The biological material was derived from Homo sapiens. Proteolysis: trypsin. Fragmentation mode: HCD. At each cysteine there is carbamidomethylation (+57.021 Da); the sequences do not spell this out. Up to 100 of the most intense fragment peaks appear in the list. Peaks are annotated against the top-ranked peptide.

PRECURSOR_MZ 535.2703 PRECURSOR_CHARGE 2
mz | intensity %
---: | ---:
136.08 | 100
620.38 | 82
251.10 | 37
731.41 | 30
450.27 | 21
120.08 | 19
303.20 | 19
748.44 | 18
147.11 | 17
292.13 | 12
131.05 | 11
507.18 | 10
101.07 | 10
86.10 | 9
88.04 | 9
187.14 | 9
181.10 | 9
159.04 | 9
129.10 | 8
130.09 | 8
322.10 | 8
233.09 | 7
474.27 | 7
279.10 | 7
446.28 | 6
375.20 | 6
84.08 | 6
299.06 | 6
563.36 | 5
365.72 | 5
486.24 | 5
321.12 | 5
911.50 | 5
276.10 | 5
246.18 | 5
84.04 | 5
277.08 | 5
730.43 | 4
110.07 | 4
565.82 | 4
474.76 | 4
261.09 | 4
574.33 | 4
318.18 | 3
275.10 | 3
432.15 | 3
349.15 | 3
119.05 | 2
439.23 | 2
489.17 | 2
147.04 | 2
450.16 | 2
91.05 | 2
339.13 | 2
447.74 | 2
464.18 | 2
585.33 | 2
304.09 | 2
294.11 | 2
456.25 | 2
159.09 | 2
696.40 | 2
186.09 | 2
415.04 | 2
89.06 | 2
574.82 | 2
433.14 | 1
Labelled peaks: {"y1": 147.11, "y2": 246.18, "y3": 303.20, "y4": 450.27, "y5": 563.36, "y6": 620.38, "y7": 748.44, "y8": 911.50, "y8^2+": 456.25, "b1": 159.04, "b2": 322.10, "b3": 450.16, "b4": 507.18, "y1-18": 129.10, "y1-17": 130.09, "y7-17": 731.41, "y8-17^2+": 447.74, "b2-18": 304.09, "b3-18": 432.15, "b3-17": 433.14, "b4-18": 489.17, "a1": 131.05, "a2": 294.11, "QG internal": 186.09, "YQ internal": 292.13, "GLF internal": 318.18, "YQG internal": 349.15, "GLFG internal": 375.20, "imm. Q-17": 84.04, "imm. K-17": 84.08, "imm. L/I": 86.10, "imm. D": 88.04, "imm. Q": 101.07, "imm. F": 120.08, "imm. Y": 136.08}
Sequences that fit:
* (+43.01)-DYQGLFGVK, probability 99%
Modifications: carbamylation on the N-terminus | Molecular formula: C49H72N12O15 | Mass error: +1.9 ppm | Protein: Actin-binding LIM protein 1 (ABLIM1, O14639) | Residues: 276-284 | Organism: Homo sapiens | Observed mass: 1068.526 Da | Stretches of unproven order: none